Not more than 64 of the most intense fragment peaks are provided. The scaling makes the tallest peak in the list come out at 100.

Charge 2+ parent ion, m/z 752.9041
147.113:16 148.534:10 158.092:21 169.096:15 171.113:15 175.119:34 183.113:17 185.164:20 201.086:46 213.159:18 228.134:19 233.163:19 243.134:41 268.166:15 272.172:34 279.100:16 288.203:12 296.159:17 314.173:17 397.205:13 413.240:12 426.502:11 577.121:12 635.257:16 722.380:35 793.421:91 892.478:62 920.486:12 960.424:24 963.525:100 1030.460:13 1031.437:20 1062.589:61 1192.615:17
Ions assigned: 175.119 is y1+ +R, 722.380 is y6+, 793.421 is y7+ +A, 892.478 is y8+ +V, 963.525 is y9+ +A, 1062.589 is y10+ +V, 201.086 is b2+ +EA, 314.173 is b3+ +L, 158.092 is y1-NH3+, 296.159 is b3-H2O+, 171.113 is internal VA, 228.134 is internal VAG, 243.134 is internal LE, 413.240 is internal ALEV
Candidates, best first:
1. EALEVAVAGTELFR 99%
Mass error: +0.2 ppm
Bonds covered: 8 of 13
From protein: U3 small nucleolar RNA-associated protein 6 homolog (UTP6, Q9NYH9)
Protein's organism: Homo sapiens
Neutral mass: 1503.794 Da

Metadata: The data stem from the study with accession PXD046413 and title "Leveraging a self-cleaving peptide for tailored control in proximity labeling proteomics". The sample originates from Homo sapiens. Sample details: material: cells; extract: streptavidin pull-down of biotinylated proteins. The digesting enzyme was trypsin. Instrument: Q Exactive HF. Fragment peaks have been charge-reduced to 1+ wherever their charge could be determined.